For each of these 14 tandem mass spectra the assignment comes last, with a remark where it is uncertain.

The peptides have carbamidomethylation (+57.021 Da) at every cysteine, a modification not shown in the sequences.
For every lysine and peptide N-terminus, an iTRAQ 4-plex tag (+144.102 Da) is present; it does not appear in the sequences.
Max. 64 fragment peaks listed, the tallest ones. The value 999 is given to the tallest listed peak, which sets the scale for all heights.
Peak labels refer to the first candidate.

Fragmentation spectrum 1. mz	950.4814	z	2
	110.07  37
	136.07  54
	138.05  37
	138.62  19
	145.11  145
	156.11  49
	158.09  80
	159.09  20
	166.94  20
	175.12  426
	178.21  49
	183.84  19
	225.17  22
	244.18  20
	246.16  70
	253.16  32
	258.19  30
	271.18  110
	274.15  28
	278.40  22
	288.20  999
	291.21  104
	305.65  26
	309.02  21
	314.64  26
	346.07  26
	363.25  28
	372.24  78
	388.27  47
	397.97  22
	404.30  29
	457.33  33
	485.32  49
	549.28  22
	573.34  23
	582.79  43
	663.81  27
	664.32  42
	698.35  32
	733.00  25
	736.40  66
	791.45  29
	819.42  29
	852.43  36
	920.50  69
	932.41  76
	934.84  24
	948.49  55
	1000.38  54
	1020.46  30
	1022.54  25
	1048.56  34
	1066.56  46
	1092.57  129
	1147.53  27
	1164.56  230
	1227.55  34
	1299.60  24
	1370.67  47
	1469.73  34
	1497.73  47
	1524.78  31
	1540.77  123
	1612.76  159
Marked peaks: {"y1 +R": 175.12, "y2 +I": 288.20, "y5 +AVD": 573.34, "y6 +Y": 736.40, "b1 +L": 258.19, "b2 +N": 372.24, "b3 +I": 485.32, "b7": 948.49, "b9 +TD": 1164.56, "b12 +YAV": 1497.73, "b13 +D": 1612.76, "y1-NH3": 158.09, "y2-NH3": 271.18, "b9-NH3": 1147.53, "a3": 457.33, "a7": 920.50, "a12": 1469.73, "immonium Y": 136.07, "intact tag": 145.11}
Plausible peptides:
1. LNIQPSETDYAVDIR plus a sodium ion in place of a proton (+21.982 Da), site not determined, fairly confident

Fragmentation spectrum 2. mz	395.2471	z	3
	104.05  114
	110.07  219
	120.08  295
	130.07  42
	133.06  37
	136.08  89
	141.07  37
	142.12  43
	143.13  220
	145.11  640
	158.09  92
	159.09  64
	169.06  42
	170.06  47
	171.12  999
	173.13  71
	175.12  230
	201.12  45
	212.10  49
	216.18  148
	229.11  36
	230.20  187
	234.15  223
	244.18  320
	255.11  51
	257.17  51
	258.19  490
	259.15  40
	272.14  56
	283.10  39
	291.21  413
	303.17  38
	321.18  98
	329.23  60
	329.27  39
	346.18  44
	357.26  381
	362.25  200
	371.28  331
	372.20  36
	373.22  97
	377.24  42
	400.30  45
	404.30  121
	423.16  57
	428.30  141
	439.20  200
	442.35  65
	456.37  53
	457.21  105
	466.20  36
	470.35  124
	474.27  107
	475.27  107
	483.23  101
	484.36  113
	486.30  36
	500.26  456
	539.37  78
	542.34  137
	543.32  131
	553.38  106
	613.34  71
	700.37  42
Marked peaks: {"y1 +R": 175.12, "y3 +GN": 346.18, "y5 +AT(-h2o)": 500.26, "y6 +L": 613.34, "y7 +S": 700.37, "b1 +I": 258.19, "b2 +L": 371.28, "b3 +I": 484.36, "y1-NH3": 158.09, "y2-NH3": 272.14, "y5-NH3": 483.23, "b4-H2O": 553.38, "a1": 230.20, "a3": 456.37, "int. AT(-h2o)G": 212.10, "int. T(-h2o)GN": 255.11, "intact tag": 145.11}
Plausible peptides:
1. ILISLAT(-h2o)GNR, fairly confident

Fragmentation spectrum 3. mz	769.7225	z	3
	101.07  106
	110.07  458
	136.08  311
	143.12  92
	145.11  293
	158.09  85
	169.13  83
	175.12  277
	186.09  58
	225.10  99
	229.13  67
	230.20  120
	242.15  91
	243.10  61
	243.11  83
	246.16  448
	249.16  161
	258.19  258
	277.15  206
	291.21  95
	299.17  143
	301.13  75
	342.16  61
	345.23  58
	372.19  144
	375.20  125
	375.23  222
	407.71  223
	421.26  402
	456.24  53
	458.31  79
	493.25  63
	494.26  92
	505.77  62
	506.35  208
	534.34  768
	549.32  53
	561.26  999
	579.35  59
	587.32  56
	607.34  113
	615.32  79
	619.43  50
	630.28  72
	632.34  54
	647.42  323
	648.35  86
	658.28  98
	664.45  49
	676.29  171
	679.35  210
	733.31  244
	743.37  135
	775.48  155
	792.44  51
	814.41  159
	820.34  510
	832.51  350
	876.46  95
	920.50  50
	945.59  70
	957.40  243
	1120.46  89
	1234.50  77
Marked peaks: {"y1 +R": 175.12, "y2 +A": 246.16, "y3 +E": 375.20, "y5 +GE": 561.26, "y6 +N(deam)": 676.29, "y7 +G": 733.31, "y8 +S": 820.34, "y9 +H": 957.40, "y10 +Y": 1120.46, "y11 +N": 1234.50, "b1 +L": 258.19, "b2 +Y": 421.26, "b3 +L": 534.34, "b4 +L": 647.42, "b5 +Q": 775.48, "b6 +G": 832.51, "b7 +I": 945.59, "y1-NH3": 158.09, "y2-NH3": 229.13, "y6-H2O": 658.28, "a1": 230.20, "a3": 506.35, "a4": 619.43, "int. QG": 186.09, "int. HS": 225.10, "int. LQ": 242.15, "int. QN": 243.11, "int. YL-CO": 249.16, "int. YL": 277.15, "int. LQG": 299.17, "int. YH": 301.13, "immonium Q": 101.07, "immonium H": 110.07, "immonium Y": 136.08, "intact tag": 145.11}
Plausible peptides:
1. LYLLQGIQNYHSGN(deam)GEEAR, confident

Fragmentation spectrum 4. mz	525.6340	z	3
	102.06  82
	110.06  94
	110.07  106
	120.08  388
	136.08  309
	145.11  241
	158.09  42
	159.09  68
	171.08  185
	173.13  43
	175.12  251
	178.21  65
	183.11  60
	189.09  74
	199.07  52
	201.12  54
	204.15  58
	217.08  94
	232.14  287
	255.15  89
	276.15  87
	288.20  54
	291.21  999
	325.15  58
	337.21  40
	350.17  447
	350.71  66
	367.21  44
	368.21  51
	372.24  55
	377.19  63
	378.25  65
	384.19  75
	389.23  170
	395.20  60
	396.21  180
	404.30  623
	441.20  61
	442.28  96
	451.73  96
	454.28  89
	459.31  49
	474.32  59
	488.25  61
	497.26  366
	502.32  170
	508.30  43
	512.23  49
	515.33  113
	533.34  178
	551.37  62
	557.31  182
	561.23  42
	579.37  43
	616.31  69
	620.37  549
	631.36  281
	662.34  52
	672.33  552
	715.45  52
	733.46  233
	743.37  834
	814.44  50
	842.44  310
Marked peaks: {"y1 +K": 291.21, "y2 +L": 404.30, "y3 +E": 533.34, "y4 +S": 620.37, "y5 +L": 733.46, "b1 +S": 232.14, "b3 +PL": 442.28, "b4 +D": 557.31, "b5 +D": 672.33, "b6 +A": 743.37, "b7 +V": 842.44, "y3-H2O": 515.33, "y5-H2O": 715.45, "a1": 204.15, "a7": 814.44, "int. LS-CO": 173.13, "int. LS-H2O": 183.11, "int. SE-CO": 189.09, "int. SE-H2O": 199.07, "int. LS": 201.12, "int. SE": 217.08, "int. PLDD": 441.20, "int. PLDDA": 512.23, "immonium E": 102.06, "intact tag": 145.11}
Plausible peptides:
1. SPLDDAVLSELK, confident

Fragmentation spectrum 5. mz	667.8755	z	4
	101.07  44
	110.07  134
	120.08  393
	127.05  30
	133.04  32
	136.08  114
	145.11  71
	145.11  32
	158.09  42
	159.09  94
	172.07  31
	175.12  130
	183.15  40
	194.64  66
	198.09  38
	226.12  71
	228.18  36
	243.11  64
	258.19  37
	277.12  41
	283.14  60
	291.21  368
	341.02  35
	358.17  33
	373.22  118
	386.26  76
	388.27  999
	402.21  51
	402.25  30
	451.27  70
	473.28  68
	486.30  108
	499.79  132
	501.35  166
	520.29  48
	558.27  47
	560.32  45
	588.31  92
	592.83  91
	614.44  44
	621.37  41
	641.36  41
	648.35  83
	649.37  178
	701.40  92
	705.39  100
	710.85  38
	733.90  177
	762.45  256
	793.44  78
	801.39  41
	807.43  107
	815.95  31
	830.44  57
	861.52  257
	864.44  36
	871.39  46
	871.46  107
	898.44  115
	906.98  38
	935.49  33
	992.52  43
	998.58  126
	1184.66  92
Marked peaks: {"y1 +K": 291.21, "y2 +P": 388.27, "y2²⁺": 194.64, "y3 +L": 501.35, "y4 +L": 614.44, "b1 +L": 258.19, "b2 +D": 373.22, "b3 +L": 486.30, "b4 +Y": 649.37, "b5 +L": 762.45, "b6 +V": 861.52, "b7 +H": 998.58, "b7²⁺": 499.79, "b8 +W": 1184.66, "b8²⁺": 592.83, "b9²⁺ +P": 641.36, "b10²⁺ +Q": 705.39, "b11²⁺ +G": 733.90, "b12²⁺ +F": 807.43, "b13²⁺ +Q": 871.46, "b14²⁺ +A": 906.98, "b15²⁺ +G": 935.49, "b16²⁺ +N": 992.52, "a4": 621.37, "int. GN": 172.07, "int. PQ": 226.12, "int. AGN": 243.11, "int. PQG": 283.14, "int. PQGFQ": 558.27, "immonium Q": 101.07, "immonium H": 110.07, "immonium F": 120.08, "immonium Y": 136.08, "immonium W": 159.09, "intact tag": 145.11}
Plausible peptides:
1. LDLYLVHWPQGFQAGNALLPK, confident

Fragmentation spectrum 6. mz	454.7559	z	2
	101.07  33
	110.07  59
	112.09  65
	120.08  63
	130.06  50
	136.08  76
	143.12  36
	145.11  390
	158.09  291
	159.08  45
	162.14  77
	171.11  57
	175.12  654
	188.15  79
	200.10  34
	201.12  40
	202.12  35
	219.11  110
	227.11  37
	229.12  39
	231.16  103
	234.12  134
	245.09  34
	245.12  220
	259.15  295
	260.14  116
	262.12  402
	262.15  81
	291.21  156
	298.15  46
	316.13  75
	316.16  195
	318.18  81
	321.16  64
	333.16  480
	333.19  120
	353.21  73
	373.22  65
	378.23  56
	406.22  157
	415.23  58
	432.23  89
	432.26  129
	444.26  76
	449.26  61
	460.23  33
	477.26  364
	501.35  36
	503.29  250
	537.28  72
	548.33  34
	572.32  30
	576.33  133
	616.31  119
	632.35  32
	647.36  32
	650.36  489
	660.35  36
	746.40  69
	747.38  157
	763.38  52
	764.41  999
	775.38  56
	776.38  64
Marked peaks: {"y1 +R": 175.12, "y2 +S": 262.15, "y3 +A": 333.19, "y4 +V": 432.26, "y5 +A": 503.29, "y6 +F": 650.36, "b1 +N": 259.15, "b2 +F": 406.22, "b3 +A": 477.26, "b4 +V": 576.33, "b5 +A": 647.36, "y1-NH3": 158.09, "y2-NH3": 245.12, "y3-NH3": 316.16, "y4-NH3": 415.23, "y6-H2O": 632.35, "b3-NH3": 460.23, "a1": 231.16, "a2": 378.23, "a3": 449.26, "a4": 548.33, "int. AV-CO": 143.12, "int. AS": 159.08, "int. AV": 171.11, "int. FA": 219.11, "int. FAV": 318.18, "immonium R-NH3": 112.09, "immonium F": 120.08, "intact tag": 145.11}
Plausible peptides:
1. NFAVASR, confident

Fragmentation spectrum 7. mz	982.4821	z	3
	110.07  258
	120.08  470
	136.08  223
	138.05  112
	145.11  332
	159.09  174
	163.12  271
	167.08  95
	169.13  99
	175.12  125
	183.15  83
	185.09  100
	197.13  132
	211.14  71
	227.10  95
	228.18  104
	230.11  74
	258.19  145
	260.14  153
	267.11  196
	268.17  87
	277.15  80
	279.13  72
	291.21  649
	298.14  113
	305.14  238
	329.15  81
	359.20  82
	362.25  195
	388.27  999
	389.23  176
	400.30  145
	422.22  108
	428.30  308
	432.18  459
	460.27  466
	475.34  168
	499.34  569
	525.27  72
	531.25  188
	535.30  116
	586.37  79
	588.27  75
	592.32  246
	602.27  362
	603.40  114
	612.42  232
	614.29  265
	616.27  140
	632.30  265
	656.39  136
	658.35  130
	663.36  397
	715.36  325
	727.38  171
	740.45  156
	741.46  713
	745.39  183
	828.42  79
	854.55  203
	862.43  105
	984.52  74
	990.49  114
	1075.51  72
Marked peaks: {"y1 +K": 291.21, "y2 +P": 388.27, "b1 +L": 258.19, "b8²⁺": 535.30, "b9²⁺ +N": 592.32, "immonium H": 110.07, "immonium Y": 136.08, "intact tag": 145.11}
Plausible peptides:
1. LHGLNINYNCEICGNYTYRGPK as its M+1 isotope, tentative
2. LHGLNINYNCEICGN(deam)YTYRGPK, doubtful
A deamidated peptide is hard to tell from a heavier isotope of the unmodified one.

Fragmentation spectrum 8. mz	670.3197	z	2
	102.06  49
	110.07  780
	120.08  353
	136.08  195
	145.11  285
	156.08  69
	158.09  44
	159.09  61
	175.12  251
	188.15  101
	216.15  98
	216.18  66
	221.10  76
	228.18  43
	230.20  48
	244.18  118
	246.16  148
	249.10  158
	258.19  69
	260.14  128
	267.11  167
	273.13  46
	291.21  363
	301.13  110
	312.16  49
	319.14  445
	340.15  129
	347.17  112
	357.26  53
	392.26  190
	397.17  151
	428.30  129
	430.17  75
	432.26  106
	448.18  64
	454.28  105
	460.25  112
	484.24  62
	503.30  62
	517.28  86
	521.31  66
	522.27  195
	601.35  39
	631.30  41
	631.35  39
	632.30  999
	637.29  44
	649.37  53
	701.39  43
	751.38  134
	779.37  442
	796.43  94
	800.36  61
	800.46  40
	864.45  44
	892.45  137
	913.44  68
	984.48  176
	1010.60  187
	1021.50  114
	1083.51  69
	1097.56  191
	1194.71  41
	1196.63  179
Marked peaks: {"y2 +HY": 319.14, "y3 +E": 448.18, "b1 +D": 260.14, "b2 +S": 347.17, "b3 +L": 460.25, "b4 +G": 517.28, "b5 +D": 632.30, "b6 +F": 779.37, "b7 +I": 892.45, "b8 +E": 1021.50, "y2-H2O": 301.13, "y3-H2O": 430.17, "a3": 432.26, "a6": 751.38, "a7": 864.45, "int. EH-H2O": 249.10, "int. EH": 267.11, "immonium E": 102.06, "immonium H": 110.07, "immonium F": 120.08, "immonium Y": 136.08, "intact tag": 145.11}
Plausible peptides:
1. DSLGDFIEHY, confident

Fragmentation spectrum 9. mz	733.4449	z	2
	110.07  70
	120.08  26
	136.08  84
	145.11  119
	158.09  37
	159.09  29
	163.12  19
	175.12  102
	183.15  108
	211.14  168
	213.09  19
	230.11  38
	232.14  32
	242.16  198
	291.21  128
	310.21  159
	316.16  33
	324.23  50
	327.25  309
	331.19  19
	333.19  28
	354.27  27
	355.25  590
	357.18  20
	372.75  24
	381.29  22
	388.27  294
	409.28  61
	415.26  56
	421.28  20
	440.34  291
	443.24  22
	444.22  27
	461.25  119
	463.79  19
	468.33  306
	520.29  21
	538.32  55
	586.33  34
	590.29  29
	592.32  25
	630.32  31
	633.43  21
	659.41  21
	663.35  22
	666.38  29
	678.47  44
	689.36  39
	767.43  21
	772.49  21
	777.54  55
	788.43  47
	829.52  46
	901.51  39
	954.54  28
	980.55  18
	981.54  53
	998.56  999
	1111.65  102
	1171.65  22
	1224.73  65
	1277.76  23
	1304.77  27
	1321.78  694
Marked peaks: {"y1 +R": 175.12, "y2 +G": 232.14, "y3 +T": 333.19, "y4 +Q": 461.25, "y5 +E": 590.29, "y6 +V": 689.36, "y7 +V": 788.43, "y8 +I": 901.51, "y9 +P": 998.56, "y10 +I": 1111.65, "y11 +L": 1224.73, "b1 +P": 242.16, "b2 +L": 355.25, "b3 +I": 468.33, "b5 +PI": 678.47, "b6 +V": 777.54, "y1-NH3": 158.09, "y3-NH3": 316.16, "y4-H2O": 443.24, "y4-NH3": 444.22, "y9-H2O": 980.55, "y9-NH3": 981.54, "a2": 327.25, "a3": 440.34, "int. IP-CO": 183.15, "int. IP": 211.14, "int. QT": 230.11, "int. PIV": 310.21, "int. LIP": 324.23, "int. VEQ": 357.18, "int. PIVV": 409.28, "int. PIVVE": 538.32, "int. PIVVEQ": 666.38, "intact tag": 145.11}
Plausible peptides:
1. PLIPIVVEQTGR, confident

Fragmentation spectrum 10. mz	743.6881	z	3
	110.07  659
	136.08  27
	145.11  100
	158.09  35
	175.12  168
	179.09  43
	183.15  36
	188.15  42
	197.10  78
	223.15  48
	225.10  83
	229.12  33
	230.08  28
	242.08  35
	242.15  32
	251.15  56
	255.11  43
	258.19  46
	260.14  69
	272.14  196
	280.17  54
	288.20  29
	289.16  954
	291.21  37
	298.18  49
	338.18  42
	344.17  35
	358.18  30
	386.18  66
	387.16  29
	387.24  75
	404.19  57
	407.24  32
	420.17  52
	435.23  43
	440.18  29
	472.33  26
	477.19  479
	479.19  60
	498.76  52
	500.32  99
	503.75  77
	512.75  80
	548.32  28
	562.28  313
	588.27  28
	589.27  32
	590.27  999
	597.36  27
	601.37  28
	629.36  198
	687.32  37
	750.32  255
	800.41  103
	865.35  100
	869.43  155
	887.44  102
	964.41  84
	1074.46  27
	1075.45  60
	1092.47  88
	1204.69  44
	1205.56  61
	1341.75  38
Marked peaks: {"y1 +R": 175.12, "y2 +N": 289.16, "y3 +N(deam)": 404.19, "y7": 750.32, "y8 +D": 865.35, "y9 +V": 964.41, "y10 +Q": 1092.47, "y11 +L": 1205.56, "b1 +D": 260.14, "b2 +C": 420.17, "b3 +G": 477.19, "b4 +I": 590.27, "b5 +P": 687.32, "b6 +L": 800.41, "b7 +S": 887.44, "b8²⁺ +H": 512.75, "y1-NH3": 158.09, "y2-NH3": 272.14, "y3-H2O": 386.18, "y3-NH3": 387.16, "y10-H2O": 1074.46, "y10-NH3": 1075.45, "b7-H2O": 869.43, "b8-H2O²⁺": 503.75, "a4": 562.28, "int. SH-CO": 197.10, "int. HL-CO": 223.15, "int. SH": 225.10, "int. N(deam)N": 230.08, "int. LQ": 242.15, "int. HL": 251.15, "int. PLS-H2O": 280.17, "int. PLS": 298.18, "int. LSH": 338.18, "int. PLSH": 435.23, "int. PLSHL": 548.32, "immonium H": 110.07, "intact tag": 145.11}
Plausible peptides:
1. DCGIPLSHLQVDGGMTN(deam)NR, confident

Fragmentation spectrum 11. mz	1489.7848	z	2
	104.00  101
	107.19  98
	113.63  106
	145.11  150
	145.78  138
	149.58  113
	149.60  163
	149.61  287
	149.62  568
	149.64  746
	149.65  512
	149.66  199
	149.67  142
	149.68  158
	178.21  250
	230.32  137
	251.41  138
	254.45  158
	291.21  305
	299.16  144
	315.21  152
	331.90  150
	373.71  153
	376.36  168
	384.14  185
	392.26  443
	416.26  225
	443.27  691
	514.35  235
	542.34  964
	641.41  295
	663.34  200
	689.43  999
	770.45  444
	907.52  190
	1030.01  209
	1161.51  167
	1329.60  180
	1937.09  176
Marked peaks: {"y1 +K": 291.21, "y2 +T": 392.26, "y5 +PSI": 689.43, "b2 +GL": 315.21, "b3 +Q": 443.27, "b4 +V": 542.34, "b5 +V": 641.41, "b6 +E": 770.45, "b7 +H": 907.52, "a4": 514.35, "intact tag": 145.11}
Plausible peptides:
1. GLQVVEHACSVTSLMLGETMPSITK as its M+2 isotope, fairly confident

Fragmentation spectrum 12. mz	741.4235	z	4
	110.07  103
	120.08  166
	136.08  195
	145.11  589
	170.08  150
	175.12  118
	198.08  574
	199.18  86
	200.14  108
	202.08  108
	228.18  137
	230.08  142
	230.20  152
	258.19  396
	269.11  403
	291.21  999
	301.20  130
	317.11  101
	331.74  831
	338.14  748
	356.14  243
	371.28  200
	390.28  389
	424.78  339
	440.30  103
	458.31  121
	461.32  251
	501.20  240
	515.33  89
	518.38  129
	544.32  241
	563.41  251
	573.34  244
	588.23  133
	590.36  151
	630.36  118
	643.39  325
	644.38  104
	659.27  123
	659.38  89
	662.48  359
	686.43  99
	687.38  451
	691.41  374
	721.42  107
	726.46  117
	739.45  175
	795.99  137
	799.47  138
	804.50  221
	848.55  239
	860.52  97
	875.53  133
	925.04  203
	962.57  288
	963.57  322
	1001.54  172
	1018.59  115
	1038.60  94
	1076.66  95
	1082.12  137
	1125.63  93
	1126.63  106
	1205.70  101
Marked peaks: {"y1 +K": 291.21, "y2 +K": 563.41, "y3 +V": 662.48, "y3²⁺": 331.74, "y5 +AD": 848.55, "y5²⁺": 424.78, "y6 +D": 963.57, "y7 +I": 1076.66, "y8 +E": 1205.70, "y9²⁺ +K": 739.45, "y10²⁺ +L": 795.99, "y11²⁺ +E": 860.52, "y12²⁺ +E": 925.04, "y14²⁺ +NI": 1038.60, "y15²⁺ +S": 1082.12, "b1 +I": 258.19, "b2 +I": 371.28, "b3 +S": 458.31, "b4 +N(deam)": 573.34, "b5 +N": 687.38, "b8 +LSN": 1001.54, "b3-H2O": 440.30, "a1": 230.20, "a5": 659.38, "int. SN": 202.08, "int. N(deam)N": 230.08, "int. SN(deam)N": 317.11, "int. ELK": 515.33, "int. KEID": 630.36, "int. EELK": 644.38, "intact tag": 145.11}
Plausible peptides:
1. IISN(deam)NLSNIEELKEIDADVKK, fairly confident
2. IISNN(deam)LSNIEELKEIDADVKK, doubtful
These differ only in where the modification sits.

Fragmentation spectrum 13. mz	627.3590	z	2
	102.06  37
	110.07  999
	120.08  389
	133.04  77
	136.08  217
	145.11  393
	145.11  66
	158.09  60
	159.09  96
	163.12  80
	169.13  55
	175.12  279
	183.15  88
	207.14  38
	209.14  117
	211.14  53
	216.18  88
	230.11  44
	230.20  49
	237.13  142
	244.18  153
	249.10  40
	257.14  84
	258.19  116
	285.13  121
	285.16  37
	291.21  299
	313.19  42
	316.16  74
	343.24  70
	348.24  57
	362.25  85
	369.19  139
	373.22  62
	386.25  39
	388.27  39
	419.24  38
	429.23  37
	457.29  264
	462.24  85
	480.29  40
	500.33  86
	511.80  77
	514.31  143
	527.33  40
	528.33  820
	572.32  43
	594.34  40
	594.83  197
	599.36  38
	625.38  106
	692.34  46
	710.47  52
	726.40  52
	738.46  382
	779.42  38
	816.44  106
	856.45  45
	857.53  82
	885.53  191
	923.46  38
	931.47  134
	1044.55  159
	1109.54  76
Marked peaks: {"y3 +HVN": 369.19, "y6 +PIF": 726.40, "b1 +V": 244.18, "b2 +V": 343.24, "b3 +N": 457.29, "b4 +A": 528.33, "b5 +P": 625.38, "b6 +I": 738.46, "b7 +F": 885.53, "b8²⁺ +H": 511.80, "a1": 216.18, "a4": 500.33, "a6": 710.47, "a7": 857.53, "int. PI-CO": 183.15, "int. HV-CO": 209.14, "int. PI": 211.14, "int. HV": 237.13, "int. FH-CO": 257.14, "int. FH": 285.13, "int. VNA": 285.16, "int. PIFHV": 594.34, "immonium H": 110.07, "immonium F": 120.08, "intact tag": 145.11}
Plausible peptides:
1. VVNAPIFHVN, confident

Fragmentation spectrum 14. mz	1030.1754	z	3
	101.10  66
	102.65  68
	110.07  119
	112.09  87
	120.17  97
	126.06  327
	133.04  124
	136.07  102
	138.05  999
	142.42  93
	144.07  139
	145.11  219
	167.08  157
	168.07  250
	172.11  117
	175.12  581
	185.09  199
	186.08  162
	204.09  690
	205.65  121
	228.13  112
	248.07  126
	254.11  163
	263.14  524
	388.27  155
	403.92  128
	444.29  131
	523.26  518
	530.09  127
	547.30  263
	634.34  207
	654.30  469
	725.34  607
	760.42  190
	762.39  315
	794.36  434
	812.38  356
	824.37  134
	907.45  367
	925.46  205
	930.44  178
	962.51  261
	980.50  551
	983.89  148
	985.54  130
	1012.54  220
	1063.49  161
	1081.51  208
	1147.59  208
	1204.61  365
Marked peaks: {"y1 +R": 175.12, "y4 +CVI": 547.30, "y5 +S": 634.34, "y6 +Q": 762.39, "y8 +TV": 962.51, "y10 +GQ": 1147.59, "y11 +G": 1204.61, "b3 +SYQ": 523.26, "b4 +M": 654.30, "b5 +A": 725.34, "b6 +S": 812.38, "b7 +I": 925.46, "b6-H2O": 794.36, "b7-H2O": 907.45, "b9-H2O": 1081.51, "int. SP-H2O": 167.08, "int. SP": 185.09, "int. VQ": 228.13, "int. SC": 248.07, "immonium R-NH3": 112.09, "immonium C(cam)": 133.04, "immonium Y": 136.07, "intact tag": 145.11}
Plausible peptides:
1. SYQMASISSPSLVVECGGQTVQSCVIR as its M+1 isotope, fairly confident

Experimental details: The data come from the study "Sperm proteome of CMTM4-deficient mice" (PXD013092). Organism(s): Mus musculus. Recorded for this sample: material: sperm; itraq mix: Cmtm4 knockout and wild type. Protease used: trypsin. These spectra were measured on Q Exactive.